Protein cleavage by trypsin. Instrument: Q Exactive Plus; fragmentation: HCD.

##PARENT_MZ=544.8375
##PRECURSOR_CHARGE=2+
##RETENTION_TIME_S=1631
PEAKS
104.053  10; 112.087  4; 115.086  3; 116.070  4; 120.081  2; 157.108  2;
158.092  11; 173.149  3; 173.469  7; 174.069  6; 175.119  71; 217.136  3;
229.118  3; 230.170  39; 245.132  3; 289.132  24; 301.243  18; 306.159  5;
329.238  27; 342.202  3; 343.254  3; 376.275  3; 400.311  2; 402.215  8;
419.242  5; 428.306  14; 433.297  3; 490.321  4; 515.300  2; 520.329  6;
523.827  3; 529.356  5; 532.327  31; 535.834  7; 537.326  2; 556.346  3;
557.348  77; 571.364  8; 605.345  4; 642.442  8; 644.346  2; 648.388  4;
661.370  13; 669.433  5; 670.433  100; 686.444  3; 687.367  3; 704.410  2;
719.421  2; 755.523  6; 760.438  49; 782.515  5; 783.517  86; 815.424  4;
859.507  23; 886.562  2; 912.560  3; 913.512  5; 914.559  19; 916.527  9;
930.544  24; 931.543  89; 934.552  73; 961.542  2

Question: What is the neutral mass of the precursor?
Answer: A neutral mass of 1087.660 Da follows from (m/z − 1.00728) × 2.

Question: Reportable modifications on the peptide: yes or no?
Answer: Yes, the following: a TMT 6/10/11-plex tag on the N-terminus.

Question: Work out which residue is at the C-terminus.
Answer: Arginine, R.

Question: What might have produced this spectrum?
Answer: [TMT6plex]-VVEILMR 99%

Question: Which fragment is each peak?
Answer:
- 104.053: M immonium
- 112.087: R-NH3 immonium
- 157.108: y1-H2O
- 158.092: y1-NH3
- 175.119: y1
- 217.136: int LM-CO
- 229.118: int VE
- 230.170: tag ion
- 245.132: int LM
- 289.132: y2-NH3
- 301.243: a1
- 306.159: y2
- 329.238: b1
- 342.202: int VEI
- 400.311: a2
- 402.215: y3-NH3
- 419.242: y3
- 428.306: b2
- 515.300: y4-NH3
- 529.356: a3
- 532.327: y4
- 535.834: p-H2O^2
- 557.348: b3
- 642.442: a4
- 644.346: y5-NH3
- 661.370: y5
- 670.433: b4
- 755.523: a5
- 760.438: y6
- 783.517: b5
- 886.562: a6
- 914.559: b6

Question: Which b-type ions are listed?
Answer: b1, b2, b3, b4, b5 and b6.

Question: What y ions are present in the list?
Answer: y1, y2, y3, y4, y5 and y6.

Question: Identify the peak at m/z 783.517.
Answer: The peak at m/z 783.517 comes from b5, that is, the first 5 residues (VVEIL), charge 1+.